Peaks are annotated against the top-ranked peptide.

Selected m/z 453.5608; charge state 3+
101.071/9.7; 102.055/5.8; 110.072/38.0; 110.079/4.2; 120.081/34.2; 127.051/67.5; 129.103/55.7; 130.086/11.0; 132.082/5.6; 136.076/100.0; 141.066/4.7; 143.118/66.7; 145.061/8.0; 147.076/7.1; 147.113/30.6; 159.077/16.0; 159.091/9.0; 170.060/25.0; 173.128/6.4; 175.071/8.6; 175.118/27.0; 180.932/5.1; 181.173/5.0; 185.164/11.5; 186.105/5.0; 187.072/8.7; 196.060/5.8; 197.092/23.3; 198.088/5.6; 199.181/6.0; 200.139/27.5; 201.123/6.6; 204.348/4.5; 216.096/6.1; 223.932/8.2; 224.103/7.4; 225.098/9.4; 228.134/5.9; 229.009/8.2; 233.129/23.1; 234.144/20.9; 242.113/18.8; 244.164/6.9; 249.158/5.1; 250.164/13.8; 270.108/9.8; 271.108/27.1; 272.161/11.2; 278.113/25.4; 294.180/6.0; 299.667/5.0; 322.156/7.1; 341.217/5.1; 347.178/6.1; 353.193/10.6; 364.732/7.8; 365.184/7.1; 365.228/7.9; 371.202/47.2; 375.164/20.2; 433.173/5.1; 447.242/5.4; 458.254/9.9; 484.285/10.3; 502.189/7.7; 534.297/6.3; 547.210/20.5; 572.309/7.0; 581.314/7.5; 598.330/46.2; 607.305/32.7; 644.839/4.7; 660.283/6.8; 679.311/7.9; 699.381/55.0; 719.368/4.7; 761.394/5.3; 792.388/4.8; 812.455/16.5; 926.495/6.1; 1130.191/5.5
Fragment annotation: 110.072 Imm-H, 129.103 y1-H2O, 130.086 y1-NH3, 136.076 Imm-Y, 145.061 a1, 147.113 y1, 186.105 y3^2+, 234.144 y2, 242.113 a2, 270.108 b2, 299.667 y5^2+, 353.193 y3-H2O, 371.202 y3, 375.164 PYN internal, 433.173 b3, 484.285 y4, 547.210 b4, 598.330 y5, 699.381 y6, 812.455 y7, 926.495 y8
Best hit: (cam)-DPYNLTNIHSK
Match probability: 70%
Lower-ranked matches: another sequence or form, 30%

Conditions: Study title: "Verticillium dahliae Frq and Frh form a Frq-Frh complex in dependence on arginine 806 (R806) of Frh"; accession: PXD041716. organism=Verticillium dahliae JR2. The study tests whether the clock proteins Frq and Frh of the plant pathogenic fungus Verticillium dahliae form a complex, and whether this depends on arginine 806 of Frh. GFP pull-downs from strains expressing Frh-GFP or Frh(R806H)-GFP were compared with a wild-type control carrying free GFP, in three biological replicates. Recorded for this sample: strain: JR2; material: mycelium; medium: simulated xylem medium; time: 2 days; extract: GFP pull-down eluate. The protease here was trypsin. Acquisition was done on Q Exactive HF. Fragment peaks have been charge-reduced to 1+ wherever their charge could be determined.